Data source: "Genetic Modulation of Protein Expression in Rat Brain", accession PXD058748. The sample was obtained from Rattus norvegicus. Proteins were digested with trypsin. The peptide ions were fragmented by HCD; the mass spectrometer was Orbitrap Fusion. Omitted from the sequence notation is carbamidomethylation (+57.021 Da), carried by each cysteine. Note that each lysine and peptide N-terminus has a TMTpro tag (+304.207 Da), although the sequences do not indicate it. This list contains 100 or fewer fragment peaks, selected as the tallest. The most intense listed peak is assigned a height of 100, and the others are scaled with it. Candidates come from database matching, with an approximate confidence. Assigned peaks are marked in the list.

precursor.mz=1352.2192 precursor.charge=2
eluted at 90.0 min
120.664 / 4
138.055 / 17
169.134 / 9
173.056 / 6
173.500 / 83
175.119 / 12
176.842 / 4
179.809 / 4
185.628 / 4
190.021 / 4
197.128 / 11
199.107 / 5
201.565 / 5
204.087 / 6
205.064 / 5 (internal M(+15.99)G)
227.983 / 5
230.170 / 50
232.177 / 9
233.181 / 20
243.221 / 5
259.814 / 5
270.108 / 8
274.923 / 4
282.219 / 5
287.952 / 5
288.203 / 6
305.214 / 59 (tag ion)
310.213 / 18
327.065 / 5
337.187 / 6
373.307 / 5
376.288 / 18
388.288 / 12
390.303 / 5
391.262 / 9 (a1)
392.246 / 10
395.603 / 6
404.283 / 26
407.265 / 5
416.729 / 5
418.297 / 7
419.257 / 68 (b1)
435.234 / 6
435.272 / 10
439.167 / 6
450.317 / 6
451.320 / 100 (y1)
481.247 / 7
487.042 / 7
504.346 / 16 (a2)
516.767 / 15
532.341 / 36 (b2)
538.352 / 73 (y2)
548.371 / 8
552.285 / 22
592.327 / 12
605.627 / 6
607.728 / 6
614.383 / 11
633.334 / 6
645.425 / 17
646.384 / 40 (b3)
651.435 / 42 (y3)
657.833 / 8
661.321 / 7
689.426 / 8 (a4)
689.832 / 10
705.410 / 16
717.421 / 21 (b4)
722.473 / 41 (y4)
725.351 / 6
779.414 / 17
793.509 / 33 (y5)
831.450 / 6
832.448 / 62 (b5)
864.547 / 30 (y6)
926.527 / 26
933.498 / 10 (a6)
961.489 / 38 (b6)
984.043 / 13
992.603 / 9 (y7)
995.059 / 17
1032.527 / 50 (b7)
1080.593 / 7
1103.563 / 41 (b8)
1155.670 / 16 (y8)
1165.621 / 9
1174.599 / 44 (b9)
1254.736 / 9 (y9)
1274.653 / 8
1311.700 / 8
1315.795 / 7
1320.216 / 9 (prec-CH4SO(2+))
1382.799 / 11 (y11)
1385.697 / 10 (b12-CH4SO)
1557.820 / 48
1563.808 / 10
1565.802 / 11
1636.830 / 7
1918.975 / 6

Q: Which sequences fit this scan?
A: NINADEAAAM(+15.99)GAVYQAAALSK
Certainty: 0.99

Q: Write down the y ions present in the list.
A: y1, y2, y3, y4, y5, y6, y7, y8, y9 and y11.

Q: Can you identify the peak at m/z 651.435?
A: The peak at m/z 651.435 is y3: the last 3 residues (LSK), charge 1+.

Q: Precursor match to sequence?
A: With a calculated m/z of 1352.2170, the error comes to +1.6 ppm.

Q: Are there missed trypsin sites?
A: None.